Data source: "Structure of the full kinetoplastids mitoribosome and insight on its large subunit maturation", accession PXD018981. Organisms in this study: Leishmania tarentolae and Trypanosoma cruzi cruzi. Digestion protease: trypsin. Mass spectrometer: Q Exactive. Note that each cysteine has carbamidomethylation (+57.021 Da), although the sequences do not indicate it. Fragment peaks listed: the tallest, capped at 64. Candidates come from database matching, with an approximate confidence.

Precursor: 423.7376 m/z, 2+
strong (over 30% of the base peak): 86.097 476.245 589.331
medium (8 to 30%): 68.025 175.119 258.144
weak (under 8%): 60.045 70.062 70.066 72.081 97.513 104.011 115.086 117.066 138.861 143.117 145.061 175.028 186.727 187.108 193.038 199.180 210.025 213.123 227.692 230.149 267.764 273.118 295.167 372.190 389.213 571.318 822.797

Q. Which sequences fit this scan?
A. SGLLSVDR (prob. 99%)

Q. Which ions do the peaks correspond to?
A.
- 60.045: a1
- 72.081: Imm-V
- 86.097: Imm-L/I
- 117.066: a2
- 145.061: b2
- 175.119: y1
- 187.108: int. SV
- 230.149: a3
- 258.144: b3
- 273.118: y2-NH3
- 295.167: y5++
- 372.190: y3-NH3
- 389.213: y3
- 476.245: y4
- 571.318: y5-H2O
- 589.331: y5

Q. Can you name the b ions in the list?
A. b2 and b3.

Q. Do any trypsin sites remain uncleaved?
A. No site was missed.